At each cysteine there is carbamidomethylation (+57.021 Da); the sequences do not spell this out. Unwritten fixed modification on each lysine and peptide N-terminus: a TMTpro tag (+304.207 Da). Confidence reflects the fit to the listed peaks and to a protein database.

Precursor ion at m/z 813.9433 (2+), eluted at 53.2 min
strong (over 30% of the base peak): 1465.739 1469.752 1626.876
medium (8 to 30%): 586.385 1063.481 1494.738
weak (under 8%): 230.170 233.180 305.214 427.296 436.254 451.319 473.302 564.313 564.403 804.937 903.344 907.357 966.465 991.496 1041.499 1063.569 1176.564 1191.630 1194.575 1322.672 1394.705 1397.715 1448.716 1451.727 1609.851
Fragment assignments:
451.319	y1 +K
564.403	y2 +I
1063.569	y6
1191.630	y7 +Q
436.254	b1 +M
564.313	b2 +Q
1063.481	b6
1176.564	b7 +I
804.937	precursor-H2O^2+
1626.876	precursor
305.214	cleaved tag
Candidate: MQAYQDIK, carrying a sodium ion in place of a proton (+21.982 Da) at an undetermined site [40%]
Neutral mass: 1625.872 Da

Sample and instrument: Sample species: Rattus norvegicus. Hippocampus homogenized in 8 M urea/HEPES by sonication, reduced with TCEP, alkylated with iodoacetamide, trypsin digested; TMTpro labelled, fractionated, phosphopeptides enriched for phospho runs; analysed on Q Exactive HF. Sample details: material: hippocampus; time: aged (70 weeks old at start); tmt mix: ethanol gavage and water gavage rats; fraction: 17. The peptides come from proteins digested with trypsin. The measurements were made on Q Exactive HF.